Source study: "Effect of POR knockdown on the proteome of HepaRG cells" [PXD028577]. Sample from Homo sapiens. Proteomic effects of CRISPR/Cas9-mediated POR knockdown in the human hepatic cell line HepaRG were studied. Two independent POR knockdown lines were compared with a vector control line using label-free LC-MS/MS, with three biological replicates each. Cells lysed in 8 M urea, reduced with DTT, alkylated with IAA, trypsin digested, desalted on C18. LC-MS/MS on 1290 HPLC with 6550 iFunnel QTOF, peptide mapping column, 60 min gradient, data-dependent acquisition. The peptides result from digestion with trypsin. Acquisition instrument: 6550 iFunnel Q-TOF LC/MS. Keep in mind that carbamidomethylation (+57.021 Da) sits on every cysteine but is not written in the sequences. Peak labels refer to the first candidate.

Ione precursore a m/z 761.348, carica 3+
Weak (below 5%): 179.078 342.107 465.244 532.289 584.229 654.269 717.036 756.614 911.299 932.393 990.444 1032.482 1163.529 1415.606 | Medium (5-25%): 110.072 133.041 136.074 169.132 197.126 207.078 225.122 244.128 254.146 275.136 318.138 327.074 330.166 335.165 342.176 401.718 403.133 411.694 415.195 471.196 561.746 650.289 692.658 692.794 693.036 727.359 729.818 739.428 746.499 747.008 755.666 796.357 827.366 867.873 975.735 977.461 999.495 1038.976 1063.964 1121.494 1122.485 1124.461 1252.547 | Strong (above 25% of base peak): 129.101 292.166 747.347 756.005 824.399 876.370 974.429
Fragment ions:
- y5+, 727.359
- y6+ +P, 824.399
- y8+ +CH, 1121.494
- y12++, 796.357
- y13++ +C, 876.370
- y15++ +PV, 974.429
- y16+++ +K, 692.658
- b1+ +[Carbamyl]-Y, 207.078
- b2+ +K, 335.165
- b8+, 1032.482
- b11++ +ECH, 729.818
- b15++, 990.444
- y13-NH3++, 867.873
- b3-NH3+, 415.195
- a1+, 179.078
- precursor-NH3+++, 755.666
- internal NQV, 342.176
- internal PYFNQ, 650.289
- H immonium, 110.072
- C(cam) immonium, 133.041
- Y immonium, 136.074
ID: [Carbamyl]-YKPVCNQVECHPYFNQR
Reliability: fair, 75%
Alternatives: YK[Carbamyl]PVCNQVECHPYFNQR [speculative, 10%]
Too few site-determining ions to place the modification firmly.
Precursor neutral mass: 2281.022 Da